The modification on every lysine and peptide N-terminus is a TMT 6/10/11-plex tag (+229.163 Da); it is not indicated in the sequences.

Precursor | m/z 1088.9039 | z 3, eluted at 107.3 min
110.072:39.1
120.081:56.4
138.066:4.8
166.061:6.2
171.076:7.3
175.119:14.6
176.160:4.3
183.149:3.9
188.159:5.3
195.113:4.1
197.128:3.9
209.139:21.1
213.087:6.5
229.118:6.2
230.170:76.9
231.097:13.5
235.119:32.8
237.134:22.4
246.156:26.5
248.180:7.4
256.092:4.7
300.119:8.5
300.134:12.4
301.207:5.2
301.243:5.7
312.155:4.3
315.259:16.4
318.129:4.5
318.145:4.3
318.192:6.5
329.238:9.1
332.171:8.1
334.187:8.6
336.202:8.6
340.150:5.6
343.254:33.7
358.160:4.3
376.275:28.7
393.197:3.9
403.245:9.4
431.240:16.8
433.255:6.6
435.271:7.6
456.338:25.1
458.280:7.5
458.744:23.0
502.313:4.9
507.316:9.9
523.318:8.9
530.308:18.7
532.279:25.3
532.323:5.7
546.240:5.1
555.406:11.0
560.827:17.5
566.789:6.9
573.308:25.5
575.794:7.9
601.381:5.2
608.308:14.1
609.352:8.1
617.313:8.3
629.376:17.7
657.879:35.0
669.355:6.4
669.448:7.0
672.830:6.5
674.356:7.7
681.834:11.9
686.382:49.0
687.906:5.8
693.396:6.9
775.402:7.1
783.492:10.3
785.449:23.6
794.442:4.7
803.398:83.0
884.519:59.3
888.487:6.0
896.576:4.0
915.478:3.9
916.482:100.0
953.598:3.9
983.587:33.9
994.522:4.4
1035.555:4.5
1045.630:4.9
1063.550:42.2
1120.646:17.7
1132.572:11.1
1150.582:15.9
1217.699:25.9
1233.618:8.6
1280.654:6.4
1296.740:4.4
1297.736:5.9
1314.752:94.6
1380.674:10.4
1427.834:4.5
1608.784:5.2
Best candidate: VEDTEIFSTELDASAIPPHVVVPLTEAR
Conf.: almost certain, 99%
Close rivals: none close
Formula: C143[13C]4H235N34[15N]O48
Calculated monoisotopic mass: 3263.7128 Da
Precursor error: -7.0 ppm
Bonds covered: 20 of 27
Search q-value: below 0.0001
Neutral mass: 3263.690 Da
Order not shown by the fragments: T9-E10, L11-D12, A13-A15, P23-E26
Fragment annotation: 916.482 -> b6, 1314.752 -> y12, 803.398 -> b5, 230.170 -> cleaved tag, 884.519 -> y8, 120.081 -> Imm-F, 686.382 -> y6, 1063.550 -> b7, 110.072 -> Imm-H, 657.879 -> y12^2+, 983.587 -> y9, 235.119 -> int. PH, 246.156 -> y2, 1217.699 -> y11, 573.308 -> b3, 785.449 -> y7, 237.134 -> int. HV, 209.139 -> int. HV-CO, 530.308 -> int. PPHVV, 1120.646 -> y10, 629.376 -> int. PPHVVV, 560.827 -> y10^2+, 431.240 -> int. PPHV, 1150.582 -> b8, 175.119 -> y1, 231.097 -> int. TE, 1132.572 -> b8-H2O, 1380.674 -> b10, 329.238 -> b1, 336.202 -> int. HVV, 1233.618 -> b9-H2O, 334.187 -> int. PHV, 300.119 -> int. STE-H2O, 609.352 -> y11^2+, 332.171 -> int. PPH, 674.356 -> b4, 435.271 -> int. HVVV, 458.280 -> b2, 775.402 -> a5, 433.255 -> int. PHVV, 213.087 -> int. TE-H2O, 669.355 -> y6-NH3, 229.118 -> int. LD, 888.487 -> a6, 1297.736 -> y12-NH3, 301.243 -> a1, 532.323 -> int. PHVVV, 340.150 -> int. ELD-H2O, 1608.784 -> b12, 1035.555 -> a7, 1427.834 -> y13, 318.129 -> int. STE, 1296.740 -> y12-H2O, 358.160 -> int. ELD, 195.113 -> int. PP, 197.128 -> int. VP

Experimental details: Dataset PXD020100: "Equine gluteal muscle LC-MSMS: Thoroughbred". Sample from Equus caballus. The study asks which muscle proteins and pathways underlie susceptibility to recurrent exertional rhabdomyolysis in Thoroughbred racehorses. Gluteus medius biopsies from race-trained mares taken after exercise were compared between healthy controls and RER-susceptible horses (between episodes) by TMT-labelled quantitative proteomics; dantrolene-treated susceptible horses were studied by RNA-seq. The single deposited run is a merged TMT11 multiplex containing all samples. Experimental condition: strain: Thoroughbred; material: gluteus medius muscle; mixed groups: 5 RER-susceptible and 5 control horses in one TMT11 multiplex. Peptides were generated by digestion with trypsin. Instrument: Q Exactive HF.